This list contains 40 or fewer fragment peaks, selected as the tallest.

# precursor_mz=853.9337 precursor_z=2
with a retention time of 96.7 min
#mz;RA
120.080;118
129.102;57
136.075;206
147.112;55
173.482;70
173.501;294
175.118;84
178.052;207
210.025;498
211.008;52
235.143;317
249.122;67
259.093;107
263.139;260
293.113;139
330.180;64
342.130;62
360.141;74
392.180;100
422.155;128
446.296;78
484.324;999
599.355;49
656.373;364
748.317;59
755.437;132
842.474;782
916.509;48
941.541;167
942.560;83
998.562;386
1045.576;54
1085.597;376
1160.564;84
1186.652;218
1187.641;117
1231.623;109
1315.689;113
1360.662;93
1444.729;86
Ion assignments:
| m/z | ion |
|---|---|
| 175.118 | y1 |
| 484.324 | y4 |
| 599.355 | y5 |
| 656.373 | y6 |
| 755.437 | y7 |
| 842.474 | y8 |
| 941.541 | y9 |
| 998.562 | y10 |
| 1085.597 | y11 |
| 1186.652 | y12 |
| 1315.689 | y13 |
| 1444.729 | y14 |
| 263.139 | b2 |
| 392.180 | b3 |
| 748.317 | b7-H2O |
| 235.143 | a2 |
| 259.093 | internal EE |
| 293.113 | internal YE |
| 342.130 | internal EET-H2O |
| 360.141 | internal EET |
| 422.155 | internal YEE |
| 136.075 | immonium Y |
Candidate: VYEETSGVSVGDPVLR
ID confidence: high
Alternative assignments: none found
Modifications: none | Chemical formula: C74H119N19O27 | Calculated monoisotopic mass: 1705.8523 Da | Bond coverage: 12 of 15 | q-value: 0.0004 | From protein: V-type proton ATPase catalytic subunit A (Atp6v1a, P50516) | Position in protein: 66-81 | Species: Mus musculus | Neutral mass: 1705.853 Da | Order not shown by the fragments: V1-Y2, P13-L15

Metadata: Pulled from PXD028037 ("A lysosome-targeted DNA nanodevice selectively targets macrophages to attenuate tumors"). The origin of the sample is Mus musculus. Protein cleavage by trypsin. Measured on Orbitrap Fusion Lumos (HCD).